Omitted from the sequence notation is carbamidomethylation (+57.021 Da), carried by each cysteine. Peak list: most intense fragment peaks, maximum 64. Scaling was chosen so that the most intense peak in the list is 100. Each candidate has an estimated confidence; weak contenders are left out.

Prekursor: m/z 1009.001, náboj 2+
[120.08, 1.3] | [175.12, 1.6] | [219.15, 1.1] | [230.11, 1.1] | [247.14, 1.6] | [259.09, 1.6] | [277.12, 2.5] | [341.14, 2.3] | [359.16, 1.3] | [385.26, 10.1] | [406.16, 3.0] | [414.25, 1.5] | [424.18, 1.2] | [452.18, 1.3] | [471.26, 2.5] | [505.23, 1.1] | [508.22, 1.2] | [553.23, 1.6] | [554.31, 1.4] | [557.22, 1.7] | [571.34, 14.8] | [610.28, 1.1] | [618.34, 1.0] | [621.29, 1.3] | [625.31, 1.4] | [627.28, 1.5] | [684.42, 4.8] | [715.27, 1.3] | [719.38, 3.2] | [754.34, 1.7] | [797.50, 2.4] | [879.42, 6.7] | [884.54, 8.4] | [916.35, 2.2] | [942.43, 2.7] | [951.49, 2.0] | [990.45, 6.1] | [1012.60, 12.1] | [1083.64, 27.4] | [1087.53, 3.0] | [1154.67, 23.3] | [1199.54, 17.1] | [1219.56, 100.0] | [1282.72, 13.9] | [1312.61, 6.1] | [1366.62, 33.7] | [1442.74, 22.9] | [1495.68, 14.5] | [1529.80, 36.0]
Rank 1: EETQSCQAAQSLIWPLR
Confidence: 0.99
Also possible: none
Modified residues: only the fixed ones
Calculated mass: 2015.9735 Da
Share of listed intensity explained: 46%
Backbone bonds with an ion: 13 of 16
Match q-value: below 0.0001
Protein match: M16 family peptidase, putative (BN1205_031390, B9QNA3)
Protein positions: 1193-1209
Species: Toxoplasma gondii
Neutral mass: 2015.987 Da
Residues whose order the peaks leave open: T3-Q4, P15-L16
Peak assignments: 175.12 -> y1 | 230.11 -> int. TQ | 259.09 -> b2 | 341.14 -> int. ETQ-H2O | 359.16 -> int. ETQ | 385.26 -> y3 | 554.31 -> y4-NH3 | 557.22 -> b5-H2O | 571.34 -> y4 | 684.42 -> y5 | 797.50 -> y6 | 884.54 -> y7 | 916.35 -> b8-H2O | 1012.60 -> y8 | 1083.64 -> y9 | 1154.67 -> y10 | 1282.72 -> y11 | 1442.74 -> y12 | 1529.80 -> y13

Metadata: The study's record names Homo sapiens and Toxoplasma gondii RH. Recorded for this sample: strain: RH AP2XII-1 mAID / AP2XI-2 mAID; material: infected human foreskin fibroblast cells; genotype: AP2XII-1 and AP2XI-2 conditional double knockdown (auxin-inducible degron); treatment: indole-3-acetic acid (AP2 depletion); time: 48 h; medium: DMEM with 10% fetal bovine serum. Proteolytic enzyme: trypsin. The mass spectrometer used for acquisition was Q Exactive HF.